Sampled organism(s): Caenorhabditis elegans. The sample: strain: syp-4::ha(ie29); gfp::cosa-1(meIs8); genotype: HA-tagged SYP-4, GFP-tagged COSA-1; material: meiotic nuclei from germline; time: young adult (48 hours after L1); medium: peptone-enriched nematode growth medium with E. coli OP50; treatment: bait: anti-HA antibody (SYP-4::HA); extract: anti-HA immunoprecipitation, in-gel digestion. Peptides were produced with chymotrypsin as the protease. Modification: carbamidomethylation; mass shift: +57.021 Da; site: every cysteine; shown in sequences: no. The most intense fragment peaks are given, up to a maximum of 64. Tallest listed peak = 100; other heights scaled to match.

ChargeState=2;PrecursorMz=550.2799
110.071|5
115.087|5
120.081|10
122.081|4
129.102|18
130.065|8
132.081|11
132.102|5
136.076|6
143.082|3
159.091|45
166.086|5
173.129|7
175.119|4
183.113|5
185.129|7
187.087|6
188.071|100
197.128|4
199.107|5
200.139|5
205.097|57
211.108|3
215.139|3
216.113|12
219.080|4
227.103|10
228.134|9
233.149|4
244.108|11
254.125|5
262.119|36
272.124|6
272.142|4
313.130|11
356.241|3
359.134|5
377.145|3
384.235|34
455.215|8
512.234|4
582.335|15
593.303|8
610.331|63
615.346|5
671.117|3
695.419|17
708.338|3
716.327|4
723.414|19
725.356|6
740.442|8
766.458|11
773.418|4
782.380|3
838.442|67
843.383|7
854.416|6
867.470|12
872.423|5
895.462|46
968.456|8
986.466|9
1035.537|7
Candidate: LNRPEIDGW, very strong
Chemical formula: C49H74N14O15 | Monoisotopic mass: 1098.5458 Da | Bonds covered: 7 of 8 | Organism: Caenorhabditis elegans | Residues whose order the peaks leave open: P4-E5
Ion assignments: 159.091 = W immonium | 187.087 = y1-H2O | 199.107 = int PE-CO | 200.139 = a2 | 205.097 = y1 | 211.108 = b2-NH3 | 227.103 = int PE | 228.134 = b2 | 244.108 = y2-H2O | 262.119 = y2 | 356.241 = a3 | 359.134 = y3-H2O | 377.145 = y3 | 384.235 = b3 | 455.215 = int PEID | 512.234 = int PEIDG | 582.335 = a5 | 593.303 = b5-NH3 | 610.331 = b5 | 695.419 = a6 | 716.327 = y6 | 723.414 = b6 | 838.442 = b7 | 854.416 = y7-H2O | 867.470 = a8 | 872.423 = y7 | 895.462 = b8 | 968.456 = y8-H2O | 986.466 = y8